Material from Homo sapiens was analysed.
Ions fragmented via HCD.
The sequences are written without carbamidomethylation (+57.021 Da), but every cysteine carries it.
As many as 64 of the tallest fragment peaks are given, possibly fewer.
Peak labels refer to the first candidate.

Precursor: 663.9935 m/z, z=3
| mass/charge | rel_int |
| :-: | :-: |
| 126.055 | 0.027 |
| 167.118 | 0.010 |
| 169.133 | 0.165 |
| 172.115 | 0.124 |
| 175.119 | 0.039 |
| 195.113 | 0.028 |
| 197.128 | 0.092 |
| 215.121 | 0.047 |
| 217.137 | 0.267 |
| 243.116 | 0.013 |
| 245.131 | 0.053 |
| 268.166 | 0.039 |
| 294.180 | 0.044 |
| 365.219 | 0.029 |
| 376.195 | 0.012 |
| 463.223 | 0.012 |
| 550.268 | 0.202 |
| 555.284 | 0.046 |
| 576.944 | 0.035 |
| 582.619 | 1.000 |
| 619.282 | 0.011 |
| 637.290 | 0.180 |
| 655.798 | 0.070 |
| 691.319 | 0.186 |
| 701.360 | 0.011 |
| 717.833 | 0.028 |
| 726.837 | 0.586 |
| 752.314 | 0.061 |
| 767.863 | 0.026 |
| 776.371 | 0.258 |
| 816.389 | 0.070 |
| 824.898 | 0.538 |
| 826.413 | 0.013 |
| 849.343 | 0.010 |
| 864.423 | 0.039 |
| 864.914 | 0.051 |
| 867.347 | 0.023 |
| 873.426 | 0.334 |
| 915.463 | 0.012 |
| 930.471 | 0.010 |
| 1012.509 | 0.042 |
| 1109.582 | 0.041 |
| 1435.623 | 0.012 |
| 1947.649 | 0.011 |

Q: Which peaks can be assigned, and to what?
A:
175.119: y1 +R
376.195: y3 +SN
463.223: y4 +S
637.290: y6 +SS
752.314: y7 +D
867.347: y8 +N[+0.9840]
655.798: y12 2+
691.319: y13 2+ +A
726.837: y14 2+ +A
776.371: y15 2+ +V
824.898: y16 2+ +P
550.268: y16 3+
873.426: y17 2+ +P
582.619: y17 3+
245.131: b2 +ML
619.282: y6-H2O
849.343: y8-H2O
1435.623: y14-NH3
717.833: y14-H2O 2+
767.863: y15-NH3 2+
816.389: y16-NH3 2+
864.423: y17-H2O 2+
864.914: y17-NH3 2+
217.137: a2
167.118: internal-PP-CO
169.133: internal-PV-CO
195.113: internal-PP
197.128: internal-PV
268.166: internal-PVA
294.180: internal-PPV
365.219: internal-PPVA

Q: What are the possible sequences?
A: MLPPVAASSLRN[+0.9840]DSSSSNR (high)